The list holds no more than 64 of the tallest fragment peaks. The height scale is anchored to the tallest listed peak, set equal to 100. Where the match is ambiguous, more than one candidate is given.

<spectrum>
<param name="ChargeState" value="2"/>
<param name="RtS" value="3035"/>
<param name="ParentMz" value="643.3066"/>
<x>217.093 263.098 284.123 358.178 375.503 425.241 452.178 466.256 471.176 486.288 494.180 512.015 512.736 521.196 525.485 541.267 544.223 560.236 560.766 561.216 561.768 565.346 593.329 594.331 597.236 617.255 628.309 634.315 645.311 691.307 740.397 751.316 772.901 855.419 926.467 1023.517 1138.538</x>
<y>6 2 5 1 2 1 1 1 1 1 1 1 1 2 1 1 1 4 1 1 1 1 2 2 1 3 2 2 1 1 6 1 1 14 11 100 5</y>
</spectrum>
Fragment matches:
593.329 → y5
740.397 → y6
855.419 → y7
926.467 → y8
1023.517 → y9
1138.538 → y10
263.098 → b2
560.766 → y10-18^2
634.315 → prec-18^2
284.123 → DPA internal
560.236 → PADFE internal
617.255 → PADFEG internal
Match: FDPADFEGFLK
Confidence: secure
Mods: none
Formula: C62H84N12O18
Monoisotopic mass: 1284.6027 Da
Precursor mass error: -3.1 ppm
Explained intensity: 81%
Bonds covered: 6 of 10
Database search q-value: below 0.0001
From protein: DUF72 domain-containing protein (CCNA_03207, A0A0H3CBQ6)
Protein positions: 144-154
Neutral mass: 1284.599 Da
Order not fixed by the main ion series: E7-K11

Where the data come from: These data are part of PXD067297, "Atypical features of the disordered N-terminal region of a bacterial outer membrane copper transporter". This sample is of Caulobacter vibrioides NA1000 origin. Experimental condition: strain: NA1000; medium: PYE. The protease here was trypsin. MS instrument: timsTOF Pro.